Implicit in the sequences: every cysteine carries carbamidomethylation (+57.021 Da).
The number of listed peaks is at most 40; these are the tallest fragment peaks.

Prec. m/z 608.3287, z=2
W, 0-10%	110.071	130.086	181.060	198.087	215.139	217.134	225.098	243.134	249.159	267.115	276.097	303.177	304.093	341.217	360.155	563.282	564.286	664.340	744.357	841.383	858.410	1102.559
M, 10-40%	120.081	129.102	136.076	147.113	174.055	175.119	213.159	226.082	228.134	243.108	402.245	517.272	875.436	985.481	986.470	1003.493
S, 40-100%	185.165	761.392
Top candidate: IVQNPFDVQR, very strong, 99%
Elemental formula: C54H86N16O16
Mass error: +1.7 ppm
Share of listed intensity explained: 70%
Backbone bonds with an ion: 9 of 9
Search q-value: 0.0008
Neutral mass: 1214.643 Da
Residues whose order the peaks leave open: none
Ion assignments: 120.081 (imm. F); 175.119 (y(1)); 185.165 (a(2)); 213.159 (b(2)); 228.134 (internal VQ); 243.108 (internal QN); 303.177 (y(2)); 341.217 (b(3)); 360.155 (internal PFD); 402.245 (y(3)); 517.272 (y(4)); 664.340 (y(5)); 761.392 (y(6)); 858.410 (y(7)-NH3); 875.436 (y(7)); 985.481 (y(8)-H2O); 986.470 (y(8)-NH3); 1003.493 (y(8)); 1102.559 (y(9))

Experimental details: Species in the dataset: Spodoptera frugiperda and Trichoplusia ni. The sample: strain: Sf21; material: cells; extract: tryptic peptides, high pH reversed-phase prefractionated; method: MaxQuant Andromeda peak list, HCD FTMS. Digestion: trypsin. Fragment peaks have been charge-reduced to 1+ wherever their charge could be determined.